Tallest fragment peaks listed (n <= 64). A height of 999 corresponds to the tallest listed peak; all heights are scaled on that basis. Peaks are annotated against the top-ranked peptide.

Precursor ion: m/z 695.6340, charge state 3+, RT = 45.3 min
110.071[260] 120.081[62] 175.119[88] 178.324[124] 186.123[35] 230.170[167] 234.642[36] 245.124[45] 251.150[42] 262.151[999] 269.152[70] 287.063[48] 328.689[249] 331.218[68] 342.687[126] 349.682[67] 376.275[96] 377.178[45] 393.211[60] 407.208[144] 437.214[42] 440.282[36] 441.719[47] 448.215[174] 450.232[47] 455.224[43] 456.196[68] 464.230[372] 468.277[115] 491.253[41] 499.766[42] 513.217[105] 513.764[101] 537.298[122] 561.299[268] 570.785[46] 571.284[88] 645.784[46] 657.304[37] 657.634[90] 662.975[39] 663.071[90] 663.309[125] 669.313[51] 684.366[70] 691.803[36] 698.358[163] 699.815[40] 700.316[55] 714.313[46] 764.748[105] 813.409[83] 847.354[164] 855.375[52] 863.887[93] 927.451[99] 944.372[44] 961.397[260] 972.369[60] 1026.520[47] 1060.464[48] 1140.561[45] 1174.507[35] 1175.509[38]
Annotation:
175.119: y(1) +R
262.151: y(2) +S
377.178: y(3) +D
448.215: y(4) +A
561.299: y(5) +L
698.358: y(6) +H
349.682: y(6)^2
847.354: y(7) +C[Methylthio]
961.397: y(8) +N
1060.464: y(9) +V
1174.507: y(10) +N
331.218: b(1) +[TMT6plex]-T
468.277: b(2) +H
234.642: b(2)^2
456.196: b(5)^2 +S[Phospho]FE
513.217: b(6)^2 +N
245.124: y(2)-NH3
944.372: y(8)-NH3
537.298: b(3)-H3PO4
269.152: b(3)-H3PO4^2
684.366: b(4)-H3PO4
342.687: b(4)-H3PO4^2
813.409: b(5)-H3PO4
407.208: b(5)-H3PO4^2
927.451: b(6)-H3PO4
464.230: b(6)-H3PO4^2
1026.520: b(7)-H3PO4
513.764: b(7)-H3PO4^2
1140.561: b(8)-H3PO4
570.785: b(8)-H3PO4^2
440.282: a(2)
662.975: parent-H3PO4^3
251.150: int(HL)
287.063: int(C[Methylthio]H)
437.214: int(HLAD)
110.071: immonium H
120.081: immonium F
230.170: cleaved tag
1175.509: y(10) 13C
First choice: [TMT6plex]-THS[Phospho]FENVNC[Methylthio]HLADSR
Match probability: 0.99
Mods: a TMT 6/10/11-plex tag on the N-terminus, phosphorylation on S3 and methylthio (MMTS) blocking on C9
Molecular formula: C80[13C]4H131N25[15N]O30PS2
Precursor mass error: -0.3 ppm
Bond coverage: 12 of 14
Protein match: DENN domain-containing protein 4C (Dennd4c, A6H8H2)
Location: 1094-1108
Taxon: Mus musculus
Neutral mass: 2083.880 Da
Order not shown by the fragments: S3-E5

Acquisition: Source species: Mus musculus. Experimental condition: strain: C57BL/6J; material: quadriceps muscle; extract: TiO2 phosphopeptide enrichment (acetyl-lysine flow-through); sex: male; mixed groups: young, aged, aged + Corylin, pooled reference. Protease: trypsin. Instrument | Orbitrap Fusion Lumos.